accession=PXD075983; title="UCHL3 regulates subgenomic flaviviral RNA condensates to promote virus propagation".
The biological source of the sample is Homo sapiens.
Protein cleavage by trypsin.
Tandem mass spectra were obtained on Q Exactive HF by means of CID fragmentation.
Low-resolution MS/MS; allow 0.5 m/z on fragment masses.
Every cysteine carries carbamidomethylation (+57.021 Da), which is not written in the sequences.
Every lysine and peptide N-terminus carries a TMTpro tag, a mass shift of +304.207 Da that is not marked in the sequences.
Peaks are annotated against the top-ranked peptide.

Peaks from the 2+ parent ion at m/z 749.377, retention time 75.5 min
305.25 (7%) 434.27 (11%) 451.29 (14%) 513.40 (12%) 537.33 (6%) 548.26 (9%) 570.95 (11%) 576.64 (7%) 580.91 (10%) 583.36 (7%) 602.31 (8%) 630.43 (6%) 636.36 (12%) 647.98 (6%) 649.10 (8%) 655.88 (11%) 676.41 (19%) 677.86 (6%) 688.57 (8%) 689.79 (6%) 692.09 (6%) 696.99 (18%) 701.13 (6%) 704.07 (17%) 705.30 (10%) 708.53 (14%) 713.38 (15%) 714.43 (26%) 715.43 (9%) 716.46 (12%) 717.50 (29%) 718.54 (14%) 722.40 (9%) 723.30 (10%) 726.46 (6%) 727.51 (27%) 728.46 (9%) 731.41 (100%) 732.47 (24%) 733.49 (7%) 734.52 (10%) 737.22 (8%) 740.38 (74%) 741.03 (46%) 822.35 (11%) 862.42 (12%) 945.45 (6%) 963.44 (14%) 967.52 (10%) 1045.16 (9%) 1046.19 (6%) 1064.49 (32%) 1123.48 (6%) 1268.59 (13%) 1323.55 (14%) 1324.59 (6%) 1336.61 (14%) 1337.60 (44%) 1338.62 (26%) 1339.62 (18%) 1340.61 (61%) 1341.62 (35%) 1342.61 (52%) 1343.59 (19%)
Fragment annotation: y5 636.36, y6 822.35, y8 1064.49, b1 434.27, b2 548.26, b3 676.41, b4 862.42, b5 963.44, b6 1123.48, b8 1323.55, b5-H2O 945.45, parent-H2O++ 740.38, b8 13C 1324.59
Rank 1: ENQWTCISR
Probability correct: 99%
Formula: C57[13C]7H101N17[15N]2O20S
Theoretical neutral mass: 1496.7367 Da
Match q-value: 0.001
Source protein: Muskelin (MKLN1, Q9UL63)
Position in protein: 307-315
Organism: Homo sapiens